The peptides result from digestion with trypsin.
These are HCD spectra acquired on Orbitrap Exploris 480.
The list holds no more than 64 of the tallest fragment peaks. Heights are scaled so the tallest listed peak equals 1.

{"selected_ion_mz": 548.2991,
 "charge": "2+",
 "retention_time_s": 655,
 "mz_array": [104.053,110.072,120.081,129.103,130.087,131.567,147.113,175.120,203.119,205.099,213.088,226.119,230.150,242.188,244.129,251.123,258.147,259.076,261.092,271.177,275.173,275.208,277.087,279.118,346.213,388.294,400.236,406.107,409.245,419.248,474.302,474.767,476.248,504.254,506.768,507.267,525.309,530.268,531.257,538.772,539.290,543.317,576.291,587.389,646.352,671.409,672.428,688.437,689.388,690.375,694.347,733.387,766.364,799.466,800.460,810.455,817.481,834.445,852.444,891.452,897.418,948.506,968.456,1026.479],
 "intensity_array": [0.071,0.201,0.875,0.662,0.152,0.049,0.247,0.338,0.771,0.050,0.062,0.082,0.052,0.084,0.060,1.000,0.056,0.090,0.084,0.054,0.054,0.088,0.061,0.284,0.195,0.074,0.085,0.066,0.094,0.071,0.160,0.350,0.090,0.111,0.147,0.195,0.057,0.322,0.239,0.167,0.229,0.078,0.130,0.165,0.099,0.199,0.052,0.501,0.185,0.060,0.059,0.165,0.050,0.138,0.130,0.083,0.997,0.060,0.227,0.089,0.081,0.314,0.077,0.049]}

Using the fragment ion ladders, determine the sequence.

Precursor: m/z 548.2991; charge: 2+; neutral mass: 1094.584 Da.

The y ions, taken from the C-terminus, build up from water plus a proton (19.018):
y1 147.113: +128.095 = K
y2 275.173: +128.060 = Q
y3 346.213: +71.040 = A
y4 474.302: +128.089 = K
y5 587.389: +113.087 = L/I
y6 688.437: +101.048 = T
y7 817.481: +129.044 = E
Last y ion to MH+: 278.11 = a gap that fits D + Y, or F + M (order open)

That gives {278.11}ETLKAQK; these steps do not settle the rest. Any L could be I.

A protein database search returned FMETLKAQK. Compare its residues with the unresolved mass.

- FM: calculated 278.109, observed 278.11
The whole peptide comes to 1094.579 Da, against 1094.584 measured.

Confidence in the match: 0.99
Labelled peaks: [(147.113, "y1"), (275.173, "y2"), (346.213, "y3"), (474.302, "y4"), (587.389, "y5"), (688.437, "y6"), (817.481, "y7"), (409.245, "y7 2+"), (474.767, "y8 2+"), (279.118, "b2"), (129.103, "y1-H2O"), (130.087, "y1-NH3"), (258.147, "y2-NH3"), (671.409, "y6-NH3"), (799.466, "y7-H2O"), (800.460, "y7-NH3"), (400.236, "y7-H2O 2+"), (251.123, "a2"), (539.290, "p-H2O 2+"), (242.188, "int. LK"), (261.092, "int. ME"), (104.053, "Imm-M"), (120.081, "Imm-F")]